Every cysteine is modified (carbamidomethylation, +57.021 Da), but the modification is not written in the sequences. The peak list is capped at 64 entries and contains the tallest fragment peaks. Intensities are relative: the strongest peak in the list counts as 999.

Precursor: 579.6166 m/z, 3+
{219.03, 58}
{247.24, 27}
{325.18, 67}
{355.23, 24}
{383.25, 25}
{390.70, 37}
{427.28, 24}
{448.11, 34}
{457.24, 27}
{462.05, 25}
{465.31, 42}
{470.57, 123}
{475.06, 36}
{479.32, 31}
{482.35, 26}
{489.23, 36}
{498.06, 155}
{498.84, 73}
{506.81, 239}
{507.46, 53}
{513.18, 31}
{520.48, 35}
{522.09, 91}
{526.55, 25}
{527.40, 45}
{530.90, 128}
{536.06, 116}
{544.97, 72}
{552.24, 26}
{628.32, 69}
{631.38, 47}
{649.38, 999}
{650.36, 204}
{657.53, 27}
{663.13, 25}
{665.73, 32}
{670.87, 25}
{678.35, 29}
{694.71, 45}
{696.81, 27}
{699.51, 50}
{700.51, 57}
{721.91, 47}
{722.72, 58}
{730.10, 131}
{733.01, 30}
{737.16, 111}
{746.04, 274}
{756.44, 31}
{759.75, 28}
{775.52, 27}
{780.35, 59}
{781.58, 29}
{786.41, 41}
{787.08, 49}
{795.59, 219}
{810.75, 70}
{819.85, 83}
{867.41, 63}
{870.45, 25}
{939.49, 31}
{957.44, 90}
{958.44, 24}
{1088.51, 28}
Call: VFKSFFNSMPKEFE
Confidence: high, 99%
Elemental formula: C83H117N17O22S; From protein: GMP synthase [glutamine-hydrolyzing] (gua2, Q9P772); Species: Schizosaccharomyces pombe; Precursor neutral mass: 1735.828 Da
Fragment ions: 247.24: b2; 479.32: b8^2; 498.06: y12^3; 530.90: b13^3; 536.06: b9-H2O^2; 544.97: b9^2; 552.24: y4; 631.38: y5-H2O; 649.38: y5; 650.36: y5 iso1; 657.53: b11^2; 721.91: b12^2; 737.16: y12-H2O^2 or y12-NH3^2; 746.04: y12^2; 756.44: b6; 780.35: y6; 795.59: b13^2; 819.85: y13^2; 867.41: y7; 870.45: b7; 957.44: b8; 958.44: b8 iso1; 1088.51: b9

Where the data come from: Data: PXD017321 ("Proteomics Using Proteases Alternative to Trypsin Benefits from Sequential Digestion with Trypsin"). Sample source (organism): Schizosaccharomyces pombe OY26. Sample conditions: strain: oy26; material: whole cell lysate; extract: in-gel digest with GluC. Proteolysis: Glu-C. Acquisition: CID on LTQ Orbitrap Elite. Fragment masses are of low resolution, good to about 0.5 m/z.